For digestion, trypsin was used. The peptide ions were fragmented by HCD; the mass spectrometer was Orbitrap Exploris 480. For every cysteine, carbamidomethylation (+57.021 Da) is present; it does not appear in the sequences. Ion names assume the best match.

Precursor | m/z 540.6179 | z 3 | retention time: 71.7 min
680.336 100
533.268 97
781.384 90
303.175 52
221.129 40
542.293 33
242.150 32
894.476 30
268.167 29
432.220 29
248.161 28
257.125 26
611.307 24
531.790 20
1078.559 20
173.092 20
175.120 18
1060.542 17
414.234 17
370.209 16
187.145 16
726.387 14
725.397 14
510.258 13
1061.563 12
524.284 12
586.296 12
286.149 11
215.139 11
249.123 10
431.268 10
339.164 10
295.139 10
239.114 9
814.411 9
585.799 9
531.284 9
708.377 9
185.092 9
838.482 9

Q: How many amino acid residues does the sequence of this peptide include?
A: 14 residues in total.

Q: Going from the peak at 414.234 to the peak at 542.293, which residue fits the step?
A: The spacing comes out at 128.059. That corresponds to glutamine (Q), residue mass 128.059.

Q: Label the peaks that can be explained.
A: 175.120 (y1+ +R), 303.175 (y2+ +Q), 432.220 (y3+ +E), 533.268 (y4+ +T), 680.336 (y5+ +F), 781.384 (y6+ +T), 894.476 (y7+ +L), 1078.559 (y9+ +PS), 173.092 (b2+ +AT), 414.234 (b4+ +IQ), 542.293 (b5+ +Q), 286.149 (y2-NH3+), 1060.542 (y9-H2O+), 268.167 (b3-H2O+), 524.284 (b5-H2O+), 185.092 (internal PS), 187.145 (internal TI-CO), 215.139 (internal TI), 221.129 (internal TF-CO), 242.150 (internal IQ), 249.123 (internal TF), 257.125 (internal QQ), 370.209 (internal IQQ)

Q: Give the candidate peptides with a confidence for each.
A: ATIQQPSLTFTEQR (0.99)